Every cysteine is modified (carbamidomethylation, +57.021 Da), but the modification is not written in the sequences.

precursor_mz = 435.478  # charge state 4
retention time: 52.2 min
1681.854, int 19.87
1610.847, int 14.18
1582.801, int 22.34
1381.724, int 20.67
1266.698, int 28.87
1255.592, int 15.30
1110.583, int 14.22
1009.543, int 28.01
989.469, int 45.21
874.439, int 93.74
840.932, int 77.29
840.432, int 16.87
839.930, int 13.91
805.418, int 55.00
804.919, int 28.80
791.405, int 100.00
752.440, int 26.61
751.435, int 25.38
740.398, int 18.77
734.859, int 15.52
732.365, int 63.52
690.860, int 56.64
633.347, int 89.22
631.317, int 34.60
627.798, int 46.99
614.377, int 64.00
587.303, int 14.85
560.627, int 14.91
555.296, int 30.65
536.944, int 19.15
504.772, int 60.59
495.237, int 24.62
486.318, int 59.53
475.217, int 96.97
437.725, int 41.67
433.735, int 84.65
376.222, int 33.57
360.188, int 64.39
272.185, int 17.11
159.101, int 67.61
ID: NEVDRTAADHQTILR
Certainty: 0.99
Modifications: none
Share of listed intensity explained: 87%
Backbone bonds with an ion: 12 of 14
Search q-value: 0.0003
Source protein: Potassium channel subfamily T member 1 (Kcnt1, Q6ZPR4)
Residues: 427-441
Organism: Mus musculus
Peak annotations: 159.101 = z1+; 272.185 = z2+; 486.318 = z4+; 614.377 = z5+; 751.435 = z6+; 376.222 = z6++; 433.735 = z7++; 504.772 = z9++; 555.296 = z10++; 633.347 = z11++; 690.860 = z12++; 740.398 = z13++; 804.919 = z14++; 536.944 = z14+++; 360.188 = c3+; 475.217 = c4+; 631.317 = c5+; 732.365 = c6+; 874.439 = c8+; 437.725 = c8++; 989.469 = c9+; 495.237 = c9++; 627.798 = c11++; 734.859 = c13++; 791.405 = c14++; 752.440 = z6+H+; 1009.543 = z9+H+; 1266.698 = z11+H+; 1381.724 = z12+H+; 805.418 = z14++ isotope

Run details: The sample is from Mus musculus. Proteins were proteolysed with trypsin. Fragment spectra were generated by ETD and measured on LTQ Orbitrap Elite.